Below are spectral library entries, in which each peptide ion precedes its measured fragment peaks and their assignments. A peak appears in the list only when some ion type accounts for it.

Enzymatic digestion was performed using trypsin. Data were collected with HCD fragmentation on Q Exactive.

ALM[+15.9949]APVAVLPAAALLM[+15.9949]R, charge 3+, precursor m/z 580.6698
157.133 12 a2
175.119 13 y1
185.128 7 b2
240.134 23 internal PAA
268.165 20 b3-64
311.171 11 internal PAAA
332.164 17 b3
339.203 7 b4-64
367.234 14 internal PVAV
371.241 6 y3-64
397.748 10 y8-64^2+
403.201 15 b4
424.255 5 internal PAAAL
429.747 35 y8^2+
435.238 11 y3
480.318 4 internal PVAVL
484.324 7 y4-64
548.322 12 y4
555.361 14 y5-64
599.322 13 b6
606.364 5 b7-64
619.360 15 y5
626.398 22 y6-64
670.359 41 b7
690.397 26 y6
697.435 20 y7-64
705.430 8 b8-64
761.433 22 y7
769.427 30 b8
794.487 100 y8-64
858.486 65 y8
882.510 7 b9
Estimated probability: 99%

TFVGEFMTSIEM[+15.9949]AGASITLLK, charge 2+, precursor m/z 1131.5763
187.071 12 internal GE
197.128 20 internal IT-18
201.123 23 internal SI
215.139 24 internal IT
221.128 91 a2
243.133 23 internal IE
247.144 29 internal FV
249.123 100 b2
260.196 31 y2
286.139 10 internal VGE
330.181 11 b3-18
334.140 28 internal GEF
373.281 12 y3
405.213 23 b4
433.208 25 internal FVGE
474.327 51 y4
516.244 34 b5-18
534.256 10 b5
663.313 27 b6-18
674.442 11 y6
681.322 20 b6
794.352 17 b7-18
802.501 49 y8
873.540 25 y9
1020.572 20 y10
1085.622 26 y11-64
1149.620 63 y11
1198.702 22 y12-64
1262.703 24 y12
1285.740 30 y13-64
1349.737 52 y13
1386.785 36 y14-64
1450.776 64 y14
1517.821 21 y15-64
1581.809 46 y15
1728.882 19 y16
Estimated probability: 99%

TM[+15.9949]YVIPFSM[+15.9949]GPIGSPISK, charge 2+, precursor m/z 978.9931
136.076 9 Y immonium
147.113 4 y1
185.092 5 b2-64
217.133 5 internal PF-28
231.079 4 b2-18
234.145 10 y2
235.144 8 internal YV-28
245.128 5 internal PF
249.090 93 b2
263.139 9 internal YV
283.111 4 internal M[+15.9949]Y-28
298.175 4 internal SPI
311.106 8 internal M[+15.9949]Y
348.155 11 b3-64
394.143 8 b3-18
410.174 11 internal M[+15.9949]YV
412.153 100 b3
444.281 21 y4
447.223 4 b4-64
479.195 4 internal PFSM[+15.9949]
483.227 42 a4
493.211 9 b4-18
511.222 65 b4
531.314 6 y5
560.307 5 b5-64
588.335 14 y6
596.311 6 a5
606.295 6 b5-18
624.305 8 b5
667.344 11 y13^2+
798.471 10 y8
855.492 15 y9
1002.528 5 y10
1025.561 7 y11-64
1089.560 10 y11
1269.683 68 y13-64
1315.673 7 y13-18
1333.681 87 y13
1382.767 12 y14-64
1446.766 16 y14
Estimated probability: 99%

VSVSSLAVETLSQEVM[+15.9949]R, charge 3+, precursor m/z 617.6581
159.113 36 a2
169.097 10 b2-18
175.119 32 y1
187.108 48 b2
268.165 19 b3-18
270.145 18 internal SSL-18
272.160 13 internal SLA
288.155 13 internal SSL
322.154 17 y2
357.225 15 y3-64
359.192 24 internal SSLA
421.223 22 y3
486.267 21 y4-64
550.266 30 y4
555.315 8 b6-18
614.325 25 y5-64
626.350 26 b7-18
644.362 14 b7
678.324 32 y5
701.357 91 y6-64
765.355 100 y6
814.441 22 y7-64
878.440 21 y7
915.489 27 y8-64
979.487 27 y8
1044.532 20 y9-64
1090.518 11 y9-18
1108.531 18 y9
1143.599 8 y10-64
1207.597 7 y10
1214.637 7 y11-64
Estimated probability: 99%

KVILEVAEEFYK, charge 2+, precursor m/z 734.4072
102.055 3 E immonium
120.081 11 F immonium
129.102 100 y1-18
130.086 9 y1-17
136.075 12 Y immonium
147.113 14 y1
185.165 21 internal VI-28
199.180 6 internal IL-28
200.175 6 a2
201.087 4 internal AE
210.160 8 b2-18
211.144 5 b2-17
213.159 17 internal VI
215.139 3 internal LE-28
227.175 6 internal IL
228.170 10 b2
243.133 8 internal LE
259.092 3 internal EE
277.118 2 internal EF
292.165 4 y2-18
300.155 2 internal EVA
310.175 12 y2
313.259 6 a3
323.244 8 b3-18
324.227 3 b3-17
326.242 3 internal VIL
330.129 6 internal AEE
341.254 10 b3
342.202 5 internal LEV
356.217 6 internal ILE
406.161 2 internal EEF
413.238 3 internal LEVA
426.343 4 a4
429.196 4 internal EVAE
454.338 4 b4
455.285 5 internal VILE
457.244 11 y3
477.198 3 internal AEEF
568.274 2 y4-18
583.380 3 b5
586.286 7 y4
682.448 3 b6
715.328 6 y5
786.365 12 y6
882.531 2 b8
885.433 12 y7
996.469 3 y8-18
1011.571 5 b9
1014.471 15 y8
1127.561 18 y9
1240.644 23 y10
1339.715 7 y11
Estimated probability: 99%